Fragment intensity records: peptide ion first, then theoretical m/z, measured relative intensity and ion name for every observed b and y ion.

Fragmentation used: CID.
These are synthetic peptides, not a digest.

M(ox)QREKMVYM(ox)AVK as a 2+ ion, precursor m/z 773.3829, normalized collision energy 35
<pre>
246.181; I=21 <y2>
276.101; I=2 <b2>
317.218; I=1 <y3>
429.217; I=4 <y7 2+>
432.202; I=2 <b3>
460.228; I=4 <b7 2+>
464.254; I=10 <y4>
493.264; I=1 <y8 2+>
561.245; I=6 <b4>
615.277; I=4 <b9 2+>
627.317; I=13 <y5>
650.796; I=11 <b10 2+>
689.340; I=6 <b5>
699.865; I=6 <y11 2+>
700.330; I=11 <b11 2+>
726.385; I=3 <y6>
820.380; I=2 <b6>
857.426; I=1 <y7>
919.449; I=5 <b7>
985.521; I=1 <y8>
1082.512; I=100 <b8>
1114.563; I=1 <y9>
1229.548; I=1 <b9>
1270.665; I=1 <y10>
1300.585; I=25 <b10>
1398.723; I=10 <y11>
1399.653; I=38 <b11>
</pre>

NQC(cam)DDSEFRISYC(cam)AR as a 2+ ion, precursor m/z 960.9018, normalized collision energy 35
<pre>
403.139; I=1 <b3>
406.187; I=2 <y3>
518.166; I=1 <b4>
536.771; I=18 <y8 2+>
569.250; I=4 <y4>
601.293; I=2 <y9 2+>
633.193; I=4 <b5>
633.264; I=4 <b10 2+>
644.809; I=100 <y10 2+>
656.282; I=17 <y5>
676.780; I=1 <b11 2+>
702.322; I=66 <y11 2+>
720.225; I=1 <b6>
758.312; I=1 <b12 2+>
759.836; I=4 <y12 2+>
769.366; I=15 <y6>
838.327; I=1 <b13 2+>
839.851; I=2 <y13 2+>
849.268; I=2 <b7>
873.846; I=1 <b14 2+>
903.880; I=3 <y14 2+>
925.467; I=3 <y7>
996.336; I=1 <b8>
1072.536; I=9 <y8>
1152.438; I=5 <b9>
1201.578; I=1 <y9>
1265.521; I=3 <b10>
1288.610; I=7 <y10>
1352.554; I=2 <b11>
1403.637; I=1 <y11>
1515.617; I=2 <b12>
1518.664; I=1 <y12>
1675.648; I=1 <b13>
1678.695; I=1 <y13>
1746.685; I=3 <b14>
</pre>

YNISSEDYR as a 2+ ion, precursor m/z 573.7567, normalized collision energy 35
<pre>
175.119; I=1 <y1>
278.114; I=61 <b2>
335.146; I=1 <y5 2+>
338.182; I=35 <y2>
378.662; I=1 <y6 2+>
391.198; I=20 <b3>
435.204; I=3 <y7 2+>
453.209; I=12 <y3>
478.230; I=10 <b4>
492.225; I=2 <y8 2+>
565.262; I=26 <b5>
582.252; I=12 <y4>
669.284; I=39 <y5>
694.304; I=4 <b6>
756.316; I=100 <y6>
809.331; I=22 <b7>
869.400; I=64 <y7>
972.395; I=1 <b8>
983.443; I=5 <y8>
</pre>

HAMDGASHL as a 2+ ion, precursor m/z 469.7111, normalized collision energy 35
<pre>
132.102; I=1 <y1>
209.103; I=40 <b2>
214.119; I=1 <y4 2+>
228.089; I=1 <b4 2+>
242.629; I=1 <y5 2+>
256.600; I=1 <b5 2+>
269.161; I=14 <y2>
292.118; I=1 <b6 2+>
300.143; I=1 <y6 2+>
335.634; I=1 <b7 2+>
340.144; I=4 <b3>
356.193; I=6 <y3>
365.663; I=1 <y7 2+>
404.164; I=100 <b8 2+>
427.230; I=1 <y4>
455.171; I=19 <b4>
484.251; I=20 <y5>
512.192; I=1 <b5>
583.229; I=11 <b6>
599.278; I=15 <y6>
670.261; I=32 <b7>
730.319; I=51 <y7>
801.356; I=22 <y8>
807.320; I=3 <b8>
</pre>

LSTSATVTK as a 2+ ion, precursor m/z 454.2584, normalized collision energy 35
<pre>
147.113; I=2 <y1>
201.123; I=32 <b2>
248.160; I=5 <y2>
260.160; I=1 <y5 2+>
302.171; I=1 <b3>
303.676; I=1 <y6 2+>
347.229; I=4 <y3>
354.200; I=9 <y7 2+>
389.203; I=5 <b4>
397.716; I=2 <y8 2+>
448.277; I=12 <y4>
460.240; I=1 <b5>
519.314; I=16 <y5>
561.288; I=2 <b6>
606.346; I=27 <y6>
660.356; I=1 <b7>
707.393; I=100 <y7>
761.404; I=2 <b8>
794.425; I=16 <y8>
</pre>

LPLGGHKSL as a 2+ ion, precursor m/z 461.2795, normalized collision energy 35
<pre>
132.102; I=1 <y1>
211.144; I=14 <b2>
219.134; I=16 <y2>
271.158; I=1 <y5 2+>
288.169; I=1 <b6 2+>
299.669; I=1 <y6 2+>
324.228; I=8 <b3>
347.229; I=9 <y3>
352.216; I=30 <b7 2+>
356.211; I=18 <y7 2+>
381.250; I=2 <b4>
395.732; I=73 <b8 2+>
404.737; I=100 <y8 2+>
438.271; I=3 <b5>
484.288; I=2 <y4>
541.309; I=5 <y5>
575.330; I=7 <b6>
598.331; I=25 <y6>
703.425; I=25 <b7>
711.415; I=24 <y7>
790.457; I=2 <b8>
808.468; I=8 <y8>
</pre>